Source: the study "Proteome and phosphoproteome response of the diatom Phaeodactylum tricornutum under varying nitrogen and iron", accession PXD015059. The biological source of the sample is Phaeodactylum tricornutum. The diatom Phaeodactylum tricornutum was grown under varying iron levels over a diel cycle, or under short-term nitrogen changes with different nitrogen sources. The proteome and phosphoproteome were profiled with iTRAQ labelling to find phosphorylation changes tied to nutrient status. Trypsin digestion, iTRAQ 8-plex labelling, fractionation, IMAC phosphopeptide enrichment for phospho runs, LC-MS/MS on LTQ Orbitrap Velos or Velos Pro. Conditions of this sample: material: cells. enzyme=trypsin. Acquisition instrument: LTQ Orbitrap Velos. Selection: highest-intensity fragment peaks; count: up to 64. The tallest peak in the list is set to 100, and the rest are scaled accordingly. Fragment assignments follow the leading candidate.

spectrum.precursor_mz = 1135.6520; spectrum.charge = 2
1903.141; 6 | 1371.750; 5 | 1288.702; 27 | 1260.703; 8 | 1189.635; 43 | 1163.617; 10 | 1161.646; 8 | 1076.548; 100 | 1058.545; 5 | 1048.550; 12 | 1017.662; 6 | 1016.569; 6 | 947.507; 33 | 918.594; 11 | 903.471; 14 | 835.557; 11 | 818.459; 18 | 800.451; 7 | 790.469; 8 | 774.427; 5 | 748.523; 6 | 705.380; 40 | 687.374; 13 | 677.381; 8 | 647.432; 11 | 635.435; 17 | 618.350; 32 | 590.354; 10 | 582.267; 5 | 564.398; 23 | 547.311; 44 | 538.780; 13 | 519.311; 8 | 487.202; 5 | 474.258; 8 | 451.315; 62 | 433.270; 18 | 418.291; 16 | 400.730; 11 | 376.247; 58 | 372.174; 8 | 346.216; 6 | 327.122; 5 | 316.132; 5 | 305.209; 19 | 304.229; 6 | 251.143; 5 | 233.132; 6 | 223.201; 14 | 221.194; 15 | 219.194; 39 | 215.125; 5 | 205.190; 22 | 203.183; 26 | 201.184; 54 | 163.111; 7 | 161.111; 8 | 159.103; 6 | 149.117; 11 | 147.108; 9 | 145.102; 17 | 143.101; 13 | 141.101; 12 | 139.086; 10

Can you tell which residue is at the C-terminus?
Lysine (K).

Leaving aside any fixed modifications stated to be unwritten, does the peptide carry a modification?
Yes, the following: an iTRAQ 8-plex tag on the N-terminus, oxidation on M11 and an iTRAQ 8-plex tag on K16.

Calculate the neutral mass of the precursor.
With 1.00728 as the proton mass, (m/z − 1.00728) × 2 = 2269.289 Da.

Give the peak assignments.
- y1, 451.315
- y2, 564.398
- y3, 635.435
- y4, 748.523
- y5, 835.557
- b1, 376.247
- b2, 433.270
- b3, 547.311
- b4, 618.350
- b5, 705.380
- b6, 818.459
- b7, 947.507
- b8, 1076.548
- b9, 1189.635
- b10, 1288.702
- y6-64, 918.594
- y7-64, 1017.662
- b5-18, 687.374
- b6-18, 800.451
- b8-18, 1058.545
- a3, 519.311
- a4, 590.354
- a5, 677.381
- a6, 790.469
- a8, 1048.550
- a10, 1260.703
- int LEE, 372.174
- intact tag, 305.209

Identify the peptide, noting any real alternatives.
#1 [+304.2054]-AGNASLEEIVM[+15.9949]SLALK[+304.2054] (99%)